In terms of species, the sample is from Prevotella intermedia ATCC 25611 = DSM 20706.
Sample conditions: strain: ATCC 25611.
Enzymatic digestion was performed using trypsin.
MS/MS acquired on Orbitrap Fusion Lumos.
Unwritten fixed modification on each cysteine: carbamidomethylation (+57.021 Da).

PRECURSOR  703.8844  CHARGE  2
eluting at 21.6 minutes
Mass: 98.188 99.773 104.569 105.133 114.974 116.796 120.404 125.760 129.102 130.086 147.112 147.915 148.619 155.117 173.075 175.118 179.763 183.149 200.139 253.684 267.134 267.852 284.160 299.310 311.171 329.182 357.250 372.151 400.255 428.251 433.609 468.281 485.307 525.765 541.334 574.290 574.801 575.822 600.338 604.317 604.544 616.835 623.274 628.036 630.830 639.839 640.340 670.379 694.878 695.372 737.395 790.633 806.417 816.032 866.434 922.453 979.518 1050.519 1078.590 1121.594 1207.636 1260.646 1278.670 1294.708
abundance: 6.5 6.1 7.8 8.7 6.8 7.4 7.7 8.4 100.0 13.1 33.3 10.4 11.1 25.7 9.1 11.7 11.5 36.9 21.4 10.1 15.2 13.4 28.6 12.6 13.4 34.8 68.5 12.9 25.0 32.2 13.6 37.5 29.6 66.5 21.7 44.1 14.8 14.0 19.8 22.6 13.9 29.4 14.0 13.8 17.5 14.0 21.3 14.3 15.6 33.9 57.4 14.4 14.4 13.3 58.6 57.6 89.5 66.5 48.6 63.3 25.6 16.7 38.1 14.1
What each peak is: y1-H2O at 129.102, y8 at 979.518, y3 at 357.250, b9 at 1050.519, b9^2+ at 525.765, y7 at 866.434, b8 at 922.453, y6 at 737.395, y9 at 1078.590, b10^2+ at 574.290, y11 at 1278.670, y4-NH3 at 468.281, b3 at 329.182, p-NH3^2+ at 695.372, y1 at 147.112, b4 at 428.251, y4 at 485.307, y10 at 1207.636, a4 at 400.255, y10^2+ at 604.317, b5 at 541.334, b2 at 200.139, y11^2+ 13C at 640.340, y5 at 600.338, b11^2+ at 630.830, b11 at 1260.646, p-H2O^2+ at 694.878, b6 at 670.379, y11^2+ at 639.839, b3-H2O at 311.171, y1-NH3 at 130.086
Sequences that fit:
* KAEVIEHDQPIK | 99%
Elemental formula: C62H103N17O20
Precursor error: -1.6 ppm
Share of listed intensity explained: 70%
Bonds covered: 11 of 11
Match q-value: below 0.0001
Precursor neutral mass: 1405.754 Da